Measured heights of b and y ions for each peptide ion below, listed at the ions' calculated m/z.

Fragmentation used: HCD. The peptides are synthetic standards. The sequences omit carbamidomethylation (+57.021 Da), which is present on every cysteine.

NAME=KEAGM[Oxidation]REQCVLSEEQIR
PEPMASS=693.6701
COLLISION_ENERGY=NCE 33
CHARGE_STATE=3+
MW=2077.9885
MZ	I	ion
175.119	449	y(1)
258.145	122	b(2)
288.203	69	y(2)
329.182	56	b(3)
386.203	22	b(4)
409.695	26	b(7)++
416.262	201	y(3)
473.724	81	b(8)++
545.304	320	y(4)
553.740	232	b(9)++
603.274	182	b(10)++
659.816	87	b(11)++
674.347	239	y(5)
761.379	1000	y(6)
773.886	102	y(12)++
847.403	33	y(13)++
874.463	811	y(7)
875.914	194	y(14)++
911.433	671	y(15)++
946.441	30	b(8)
973.531	192	y(8)
975.954	451	y(16)++
1133.562	93	y(9)
1261.620	31	y(10)

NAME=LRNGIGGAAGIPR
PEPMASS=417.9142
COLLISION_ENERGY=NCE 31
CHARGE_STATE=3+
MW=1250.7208
MZ	I	ion
175.119	274	y(1)
221.132	14	b(4)++
257.161	65	y(5)++
270.192	20	b(2)
272.172	420	y(2)
385.256	91	y(3)
441.257	209	b(4)
442.277	1000	y(4)
513.314	692	y(5)
554.341	141	b(5)
569.826	167	y(12)++
584.352	98	y(6)
611.362	82	b(6)
641.373	94	y(7)
668.384	370	b(7)
698.394	264	y(8)
739.421	286	b(8)
867.480	72	b(10)

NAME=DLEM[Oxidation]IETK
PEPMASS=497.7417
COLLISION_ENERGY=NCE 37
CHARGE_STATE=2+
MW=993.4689
MZ	I	ion
147.113	345	y(1)
229.118	510	b(2)
248.160	1000	y(2)
358.161	127	b(3)
377.203	376	y(3)
490.287	464	y(4)
505.196	60	b(4)
637.323	328	y(5)
766.365	499	y(6)

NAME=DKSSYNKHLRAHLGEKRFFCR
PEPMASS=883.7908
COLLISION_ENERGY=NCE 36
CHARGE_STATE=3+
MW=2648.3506
MZ	I	ion
175.119	323	y(1)
244.129	189	b(2)
331.161	121	b(3)
335.150	50	y(2)
457.245	724	y(6)++
550.277	78	y(8)++
629.286	189	y(4)
675.348	100	y(10)++
710.867	219	y(11)++
785.388	87	y(5)
823.394	77	b(7)
845.460	1000	y(13)++

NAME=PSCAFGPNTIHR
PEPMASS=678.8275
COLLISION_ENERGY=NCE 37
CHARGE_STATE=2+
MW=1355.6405
MZ	I	ion
175.119	285	y(1)
185.092	161	b(2)
312.178	144	y(2)
345.123	202	b(3)
416.160	165	b(4)
425.262	52	y(3)
526.310	39	y(4)
640.353	52	y(5)
737.405	418	y(6)
794.427	1000	y(7)
941.495	710	y(8)
1012.532	390	y(9)
1172.563	233	y(10)
1259.595	310	y(11)

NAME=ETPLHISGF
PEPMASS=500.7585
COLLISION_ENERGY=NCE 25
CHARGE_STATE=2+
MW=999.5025
MZ	I	ion
166.086	340	y(1)
223.108	301	y(2)
231.098	199	b(2)
310.140	105	y(3)
385.713	1000	y(7)++
423.224	31	y(4)
436.237	33	y(8)++
441.234	6	b(4)
560.283	190	y(5)
578.293	12	b(5)
673.367	160	y(6)
691.377	19	b(6)
770.420	740	y(7)
778.409	25	b(7)
835.431	21	b(8)
871.467	10	y(8)

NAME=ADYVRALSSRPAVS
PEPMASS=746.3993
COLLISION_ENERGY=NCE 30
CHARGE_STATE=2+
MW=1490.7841
MZ	I	ion
187.071	19	b(2)
205.118	36	y(2)
350.135	51	b(3)
373.208	46	y(4)
560.299	191	b(10)++
571.836	30	y(11)++
605.304	26	b(5)
616.341	23	y(6)
644.344	55	b(12)++
653.367	1000	y(12)++
693.878	186	b(13)++
703.373	109	y(7)
816.457	37	y(8)
887.495	76	y(9)

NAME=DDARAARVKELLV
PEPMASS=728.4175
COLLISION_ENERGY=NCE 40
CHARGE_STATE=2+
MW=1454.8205
MZ	I	ion
118.086	32	y(1)
231.061	144	b(2)
231.170	109	y(2)
302.098	31	b(3)
378.691	40	b(7)++
458.199	56	b(4)
492.273	88	b(9)++
529.237	14	b(5)
556.794	124	b(10)++
577.872	12	y(10)++
600.274	28	b(6)
601.392	14	y(5)
613.391	1000	y(11)++
669.878	44	b(12)++
670.904	143	y(12)++
855.443	102	b(8)
927.599	22	y(8)
998.636	90	y(9)

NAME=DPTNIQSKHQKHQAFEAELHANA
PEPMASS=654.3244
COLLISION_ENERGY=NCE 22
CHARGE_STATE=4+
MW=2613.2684
MZ	I	ion
204.098	3	y(2)
213.087	5	b(2)
275.135	3	y(3)
314.135	5	b(3)
363.182	2	y(7)++
501.238	2	y(9)++
511.257	3	b(9)++
525.278	5	y(5)
538.610	18	b(14)+++
541.262	2	b(5)
577.617	2	y(15)+++
587.632	13	b(15)+++
600.786	5	y(11)++
630.647	16	b(16)+++
649.326	7	y(17)+++
654.321	1000	y(6)
654.326	1000	b(17)+++
692.012	5	y(18)+++
697.340	9	b(18)+++
725.358	7	y(7)
729.707	6	y(19)+++
767.721	13	y(20)+++
780.721	6	b(20)+++
801.404	17	y(21)+++
804.400	8	b(21)+++
807.411	3	b(14)++
842.414	3	b(22)+++
854.400	7	y(8)
880.945	2	b(15)++
1001.469	4	y(9)